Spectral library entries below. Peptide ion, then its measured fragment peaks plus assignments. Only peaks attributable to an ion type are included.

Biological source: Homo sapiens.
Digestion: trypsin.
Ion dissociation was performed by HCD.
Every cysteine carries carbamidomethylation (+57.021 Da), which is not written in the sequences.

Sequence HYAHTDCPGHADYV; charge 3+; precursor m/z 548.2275
Masse 110.07 Int. 999 (immonium H)
Masse 136.08 Int. 506 (immonium Y)
Masse 255.12 Int. 104 (b4²⁺)
Masse 273.13 Int. 85 (a2)
Masse 281.15 Int. 95 (y2)
Masse 301.13 Int. 163 (b2)
Masse 305.64 Int. 72 (b5²⁺)
Masse 354.15 Int. 155 (b6-H2O²⁺)
Masse 363.15 Int. 200 (b6²⁺)
Masse 478.20 Int. 127 (int. PGHAD)
Masse 509.22 Int. 66 (b4)
Masse 520.20 Int. 64 (b9²⁺)
Masse 588.73 Int. 72 (b10²⁺)
Masse 672.76 Int. 69 (b12-H2O²⁺)
Masse 681.77 Int. 144 (b12²⁺)
Masse 758.34 Int. 127 (y7)
Masse 1039.39 Int. 68 (b9)
Probability correct: 99%

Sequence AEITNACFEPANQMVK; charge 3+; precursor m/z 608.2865
Masse 102.06 Int. 231 (immonium E)
Masse 120.08 Int. 759 (immonium F)
Masse 129.10 Int. 232 (y1-H2O)
Masse 130.09 Int. 131 (y1-NH3)
Masse 133.04 Int. 161 (immonium C(cam))
Masse 147.11 Int. 187 (y1)
Masse 173.09 Int. 219 (a2)
Masse 187.14 Int. 72 (int. IT-CO)
Masse 201.09 Int. 290 (b2)
Masse 215.14 Int. 80 (int. IT)
Masse 216.10 Int. 60 (int. TN)
Masse 246.18 Int. 46 (y2)
Masse 277.12 Int. 128 (int. FE)
Masse 287.13 Int. 79 (int. TNA)
Masse 377.22 Int. 49 (y3)
Masse 394.21 Int. 336 (y7²⁺)
Masse 400.22 Int. 47 (int. ITNA)
Masse 411.20 Int. 140 (int. PANQ)
Masse 437.15 Int. 54 (int. CFE)
Masse 511.25 Int. 56 (b5-H2O)
Masse 529.26 Int. 84 (b5)
Masse 542.24 Int. 139 (int. PANQM)
Masse 583.27 Int. 50 (b6-NH3)
Masse 600.30 Int. 165 (b6)
Masse 619.33 Int. 112 (y5)
Masse 641.31 Int. 70 (int. PANQMV)
Masse 690.36 Int. 127 (y6)
Masse 743.30 Int. 49 (b7-NH3)
Masse 760.33 Int. 59 (b7)
Masse 770.39 Int. 95 (y7-NH3)
Masse 787.41 Int. 999 (y7)
Masse 898.44 Int. 64 (y8-H2O)
Masse 916.45 Int. 92 (y8)
Masse 1063.52 Int. 83 (y9)
Probability correct: 99%